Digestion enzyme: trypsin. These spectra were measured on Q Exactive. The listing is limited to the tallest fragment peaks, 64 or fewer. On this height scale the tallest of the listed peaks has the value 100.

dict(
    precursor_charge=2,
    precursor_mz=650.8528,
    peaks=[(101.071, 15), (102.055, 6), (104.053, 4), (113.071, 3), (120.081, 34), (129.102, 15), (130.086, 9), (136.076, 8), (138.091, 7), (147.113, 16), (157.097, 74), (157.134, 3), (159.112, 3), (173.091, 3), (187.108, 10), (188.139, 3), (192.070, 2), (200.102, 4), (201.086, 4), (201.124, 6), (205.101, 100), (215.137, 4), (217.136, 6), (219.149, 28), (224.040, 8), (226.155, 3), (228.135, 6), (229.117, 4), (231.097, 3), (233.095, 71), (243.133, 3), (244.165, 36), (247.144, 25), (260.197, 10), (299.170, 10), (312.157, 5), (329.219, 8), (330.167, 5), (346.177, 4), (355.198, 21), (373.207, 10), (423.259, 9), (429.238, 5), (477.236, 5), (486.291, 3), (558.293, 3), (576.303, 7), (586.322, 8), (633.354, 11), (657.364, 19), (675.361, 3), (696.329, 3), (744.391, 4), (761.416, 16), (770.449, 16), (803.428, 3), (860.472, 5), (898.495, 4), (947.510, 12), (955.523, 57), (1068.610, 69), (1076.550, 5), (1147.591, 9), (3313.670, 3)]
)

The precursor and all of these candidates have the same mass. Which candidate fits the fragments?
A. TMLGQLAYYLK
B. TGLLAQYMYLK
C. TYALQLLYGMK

The answer is TMLGQLAYYLK, option A. Per candidate, the matched b and y ions number 11 for A, 3 for B and 1 for C.

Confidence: high
Fragment matches: Imm-Q at 101.071; Imm-M at 104.053; y1-H2O at 129.102; y1-NH3 at 130.086; Imm-Y at 136.076; y1 at 147.113; a2 at 205.101; b2 at 233.095; y2 at 260.197; internal-LGQ at 299.170; b3 at 346.177; y3 at 423.259; y4 at 586.322; y5 at 657.364; y6 at 770.449; y7 at 898.495; y8 at 955.523; y9 at 1068.610